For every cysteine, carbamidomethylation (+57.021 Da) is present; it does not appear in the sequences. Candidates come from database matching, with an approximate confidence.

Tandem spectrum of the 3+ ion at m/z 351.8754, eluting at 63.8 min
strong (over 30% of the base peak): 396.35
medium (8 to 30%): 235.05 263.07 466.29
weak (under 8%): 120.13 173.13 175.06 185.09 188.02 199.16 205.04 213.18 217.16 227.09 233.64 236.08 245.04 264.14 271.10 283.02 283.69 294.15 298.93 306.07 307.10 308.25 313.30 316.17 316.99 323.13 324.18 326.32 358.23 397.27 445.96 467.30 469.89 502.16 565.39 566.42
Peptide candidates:
#1 DFLIVYRK, probability 0.90
Modified residues: none
Precursor mass error: +2.4 ppm
Share of listed intensity explained: 70%
Cleavages seen: 4 of 7
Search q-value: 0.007
Protein match: Lon protease (lon, Q600B5)
Order not fixed by the main ion series: Y6-K8
Fragment ions: 396.35 y6^2, 235.05 a2, 263.07 b2, 466.29 y3, 565.39 y4, 469.89 y7^2, 120.13 Imm-F, 566.42 y4 isotope, 467.30 y3 isotope

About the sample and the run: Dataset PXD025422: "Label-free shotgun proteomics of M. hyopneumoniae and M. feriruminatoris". The study covers Mesomycoplasma hyopneumoniae 232 and Mycoplasma feriruminatoris. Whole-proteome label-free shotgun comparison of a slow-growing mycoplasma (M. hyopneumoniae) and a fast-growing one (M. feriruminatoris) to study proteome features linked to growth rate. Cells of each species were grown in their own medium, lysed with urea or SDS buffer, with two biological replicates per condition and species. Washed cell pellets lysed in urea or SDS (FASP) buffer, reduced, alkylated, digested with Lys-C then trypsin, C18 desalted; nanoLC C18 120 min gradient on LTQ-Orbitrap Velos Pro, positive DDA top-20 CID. Conditions of this sample: strain: 232; material: cells; medium: Hayflick medium without glucose with 0.5% sodium pyruvate; time: 48 h growth. For digestion, trypsin was used. Acquired on LTQ Orbitrap Velos with CID. Fragment m/z values are accurate only to about 0.5.